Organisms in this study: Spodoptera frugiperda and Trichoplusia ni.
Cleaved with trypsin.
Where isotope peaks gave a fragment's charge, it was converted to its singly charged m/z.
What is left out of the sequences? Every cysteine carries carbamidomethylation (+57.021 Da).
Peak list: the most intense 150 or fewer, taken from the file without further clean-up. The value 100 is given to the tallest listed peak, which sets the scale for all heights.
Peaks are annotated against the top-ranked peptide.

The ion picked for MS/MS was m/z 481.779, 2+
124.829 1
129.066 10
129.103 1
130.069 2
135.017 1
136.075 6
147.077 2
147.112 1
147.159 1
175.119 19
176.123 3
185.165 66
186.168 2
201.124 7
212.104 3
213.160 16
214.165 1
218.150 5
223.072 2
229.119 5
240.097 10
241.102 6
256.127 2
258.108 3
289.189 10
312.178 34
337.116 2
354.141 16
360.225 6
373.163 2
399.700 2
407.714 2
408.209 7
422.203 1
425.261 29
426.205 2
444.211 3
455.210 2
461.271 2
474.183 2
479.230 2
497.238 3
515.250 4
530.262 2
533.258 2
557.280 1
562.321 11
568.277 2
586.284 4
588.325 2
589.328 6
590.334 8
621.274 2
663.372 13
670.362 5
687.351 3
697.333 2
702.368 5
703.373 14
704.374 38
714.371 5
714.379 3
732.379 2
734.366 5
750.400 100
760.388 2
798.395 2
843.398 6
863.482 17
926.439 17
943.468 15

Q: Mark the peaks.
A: y8 at 750.400 | a2 at 185.165 | y9 at 863.482 | b2 at 213.160 | y7 at 663.372 | y6 at 562.321 | y3 at 289.189 | y2-NH3 at 201.124 | y4 at 360.225 | y2 at 218.150 | a2 isotope at 186.168 | y8-H2O at 732.379 | y5 at 461.271 | y1 at 147.112 | b2 isotope at 214.165 | y1-H2O at 129.103

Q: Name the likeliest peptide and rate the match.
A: VLSTTTAAAK
ID confidence: firm, 99%

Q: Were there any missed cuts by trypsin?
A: None.

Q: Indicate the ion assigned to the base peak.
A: m/z 750.400 is identified as y8, representing the last 8 residues (STTTAAAK), charge 1+.

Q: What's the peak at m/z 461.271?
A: m/z 461.271 is assigned as y5, that is, the last 5 residues (TAAAK), charge 1+.